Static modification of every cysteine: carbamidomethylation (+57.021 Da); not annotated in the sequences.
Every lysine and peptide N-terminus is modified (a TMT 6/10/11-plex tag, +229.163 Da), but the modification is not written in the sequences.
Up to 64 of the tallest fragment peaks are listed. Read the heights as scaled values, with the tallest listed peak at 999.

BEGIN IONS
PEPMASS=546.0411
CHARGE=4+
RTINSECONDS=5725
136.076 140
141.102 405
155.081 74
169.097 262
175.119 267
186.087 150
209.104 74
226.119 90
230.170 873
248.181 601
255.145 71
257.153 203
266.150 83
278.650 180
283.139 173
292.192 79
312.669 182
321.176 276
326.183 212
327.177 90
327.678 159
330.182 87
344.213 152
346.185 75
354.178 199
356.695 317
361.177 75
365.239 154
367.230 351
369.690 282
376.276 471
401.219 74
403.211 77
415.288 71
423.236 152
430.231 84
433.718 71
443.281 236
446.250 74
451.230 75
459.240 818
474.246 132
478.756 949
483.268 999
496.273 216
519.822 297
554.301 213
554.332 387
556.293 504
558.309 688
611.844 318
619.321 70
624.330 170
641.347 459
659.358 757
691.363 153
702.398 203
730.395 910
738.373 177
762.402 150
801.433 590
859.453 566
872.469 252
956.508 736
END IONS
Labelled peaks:
y1 175.119
y5 483.268
y6 554.301
y7 691.363
y7 2+ 346.185
y8 762.402
y9 859.453
y9 2+ 430.231
y10 956.508
y10 2+ 478.756
b2 344.213
b3 443.281
b4 558.309
b5 659.358
b6 730.395
b7 801.433
b8 872.469
b5-H2O 641.347
a3 415.288
a6 702.398
internal-AP-CO 141.102
internal-PG 155.081
internal-AP 169.097
internal-AGG 186.087
internal-AH 209.104
internal-PAG 226.119
internal-APP 266.150
internal-PAGG 283.139
internal-PAGGA 354.178
internal-PPAH 403.211
internal-PAGGAP 451.230
internal-PPAHA 474.246
intact tag 230.170
Candidates:
* GGVDTAAAPAGGAPPAHAPGPGR (99%)
Modified residues: only the fixed ones | Elemental formula: C91[13C]4H150N29[15N]O29 | Calculated monoisotopic mass: 2180.1290 Da | Precursor mass error: +2.9 ppm | Bonds covered: 14 of 22 | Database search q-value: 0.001 | From protein: EKC/KEOPS complex subunit LAGE3 (LAGE3, Q14657) | Position in protein: 25-47 | Measured neutral mass: 2180.135 Da | Order taken from the database: G1-G2, P9-A13, P19-G22

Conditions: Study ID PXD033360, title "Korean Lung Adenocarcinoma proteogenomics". Sample: Homo sapiens. Sample conditions: material: lung tissue; clinical group: never-smoker lung adenocarcinoma without EGFR or ALK alteration; extract: tryptic peptides, high-pH reversed-phase fraction, global proteome; fraction: 22. The peptides result from digestion with trypsin. Mass spectrometer Q Exactive, fragmentation HCD.